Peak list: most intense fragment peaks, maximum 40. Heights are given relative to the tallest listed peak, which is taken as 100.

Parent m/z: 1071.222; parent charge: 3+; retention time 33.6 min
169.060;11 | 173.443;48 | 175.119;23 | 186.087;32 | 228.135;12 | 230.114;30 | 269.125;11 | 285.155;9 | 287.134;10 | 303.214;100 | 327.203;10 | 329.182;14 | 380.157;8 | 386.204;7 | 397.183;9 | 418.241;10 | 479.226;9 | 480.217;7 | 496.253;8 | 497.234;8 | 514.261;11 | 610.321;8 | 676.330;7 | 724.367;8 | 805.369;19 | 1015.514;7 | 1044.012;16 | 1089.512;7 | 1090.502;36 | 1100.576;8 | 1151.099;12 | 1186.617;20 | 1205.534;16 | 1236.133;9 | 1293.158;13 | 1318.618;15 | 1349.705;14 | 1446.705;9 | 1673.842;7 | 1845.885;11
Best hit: GQTQVLNVATLGALGDVQKLDGLDEEEN[Deamidated]KR
Reliability: near certain
Alternatives: none close
Monoisotopic mass: 3210.6368 Da
Explained intensity: 87%
Bond coverage: 21 of 29
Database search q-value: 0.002
Source protein: Polyribonucleotide nucleotidyltransferase (pnp, Q18BI4)
Species: Clostridioides difficile
Peak assignments:
m/z 303.214: y2
m/z 1090.502: y9
m/z 186.087: b2
m/z 230.114: internal QT
m/z 175.119: y1
m/z 1186.617: y22++
m/z 805.369: y6
m/z 1205.534: y10
m/z 1044.012: y19++
m/z 1318.618: y11
m/z 329.182: internal TQV
m/z 1349.705: y25++
m/z 1293.158: y24++
m/z 228.135: internal QV
m/z 1151.099: y21++
m/z 269.125: b3-H2O
m/z 514.261: b5
m/z 1845.885: y16
m/z 169.060: b2-NH3
m/z 287.134: b3
m/z 418.241: y3
m/z 327.203: internal VLN
m/z 285.155: internal NVA
m/z 1446.705: y12
m/z 397.183: b4-H2O
m/z 1236.133: y23++
m/z 497.234: b5-NH3
m/z 1100.576: y20++
m/z 610.321: b6-NH3
m/z 496.253: b5-H2O
m/z 724.367: b7-NH3
m/z 1015.514: y18++
m/z 676.330: y5
m/z 386.204: internal NVAT
m/z 1673.842: y14

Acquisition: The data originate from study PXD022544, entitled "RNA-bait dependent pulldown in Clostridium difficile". The sample derives from Clostridioides difficile 630. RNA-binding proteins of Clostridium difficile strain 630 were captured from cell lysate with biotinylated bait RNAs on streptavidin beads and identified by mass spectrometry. Sample details: strain: 630; material: cell lysate; extract: RNA-bait pull-down eluate (streptavidin beads). Proteolysis: trypsin. The instrument in this experiment was Orbitrap Fusion; ions were fragmented by HCD.